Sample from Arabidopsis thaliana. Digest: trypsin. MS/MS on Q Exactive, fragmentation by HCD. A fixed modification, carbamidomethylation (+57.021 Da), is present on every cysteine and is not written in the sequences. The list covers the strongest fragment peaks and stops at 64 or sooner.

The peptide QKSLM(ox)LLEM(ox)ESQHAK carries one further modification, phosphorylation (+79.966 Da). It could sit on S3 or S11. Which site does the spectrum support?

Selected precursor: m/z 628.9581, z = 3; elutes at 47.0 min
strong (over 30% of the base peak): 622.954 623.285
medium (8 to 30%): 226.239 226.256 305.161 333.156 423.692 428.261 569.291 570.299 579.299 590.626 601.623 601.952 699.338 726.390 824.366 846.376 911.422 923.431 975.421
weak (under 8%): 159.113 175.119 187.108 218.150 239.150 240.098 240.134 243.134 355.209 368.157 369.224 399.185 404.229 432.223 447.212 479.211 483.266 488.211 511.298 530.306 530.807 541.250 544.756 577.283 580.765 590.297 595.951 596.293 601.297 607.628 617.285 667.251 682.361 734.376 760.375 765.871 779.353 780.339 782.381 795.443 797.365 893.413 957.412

S3 carries the modification: QKS(ph)LM(ox)LLEM(ox)ESQHAK. The ions y6 at 699.338, y7 at 846.376 and y8 at 975.421 fit S3 and not S11.

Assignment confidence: 0.99
Assigned peaks:
218.15,y2
239.15,b2-H2O
240.13,b2-NH3
243.13,int(LE)
355.21,y3
399.19,b6++
423.69,y7++
447.21,b7-NH3++
479.21,y8-H2O++
483.27,y4
488.21,y8++
544.76,y9++
570.30,y5
596.29,precursor-H3PO4+++
601.30,y10++
607.63,precursor-CH4SO+++
622.95,precursor-H2O+++
623.29,precursor-NH3+++
667.25,b5-NH3
699.34,y6
765.87,y13-H3PO4++
779.35,b6-H2O
780.34,b6-NH3
782.38,y7-CH4SO
797.37,b6
846.38,y7
893.41,b7-NH3
911.42,y8-CH4SO
957.41,y8-H2O
975.42,y8